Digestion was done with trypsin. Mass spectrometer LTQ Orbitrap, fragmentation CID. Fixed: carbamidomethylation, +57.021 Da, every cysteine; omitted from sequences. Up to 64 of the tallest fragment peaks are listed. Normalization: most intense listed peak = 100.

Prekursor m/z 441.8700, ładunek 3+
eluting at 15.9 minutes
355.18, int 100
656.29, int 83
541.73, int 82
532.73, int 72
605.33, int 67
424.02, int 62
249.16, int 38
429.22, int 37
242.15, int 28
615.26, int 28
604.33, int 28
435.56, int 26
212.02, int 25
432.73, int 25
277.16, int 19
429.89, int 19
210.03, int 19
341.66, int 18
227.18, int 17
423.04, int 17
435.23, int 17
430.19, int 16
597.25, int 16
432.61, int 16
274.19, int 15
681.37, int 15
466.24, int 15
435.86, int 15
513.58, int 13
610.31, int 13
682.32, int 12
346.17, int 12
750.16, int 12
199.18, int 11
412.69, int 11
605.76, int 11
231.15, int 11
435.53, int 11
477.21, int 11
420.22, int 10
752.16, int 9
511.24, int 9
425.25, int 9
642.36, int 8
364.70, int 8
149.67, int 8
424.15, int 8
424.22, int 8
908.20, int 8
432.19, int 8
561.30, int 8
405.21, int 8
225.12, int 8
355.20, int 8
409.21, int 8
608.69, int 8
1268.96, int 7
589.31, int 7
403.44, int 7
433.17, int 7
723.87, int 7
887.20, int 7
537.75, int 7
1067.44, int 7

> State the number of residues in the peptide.
It has 11 residues.

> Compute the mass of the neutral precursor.
A neutral mass of 1322.588 Da follows from (m/z − 1.00728) × 3.

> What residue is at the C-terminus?
H, histidine.

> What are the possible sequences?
{"LQEEDPTFHAH": "99%"}

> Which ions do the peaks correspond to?
225.12,b2-NH3
242.15,b2
346.17,y6-H2O²⁺
355.18,y6²⁺
412.69,y7²⁺
435.86,parent-H2O³⁺
477.21,y8²⁺
511.24,y4
532.73,y9-H2O²⁺
541.73,y9²⁺
597.25,b5-H2O
605.76,y10²⁺
615.26,b5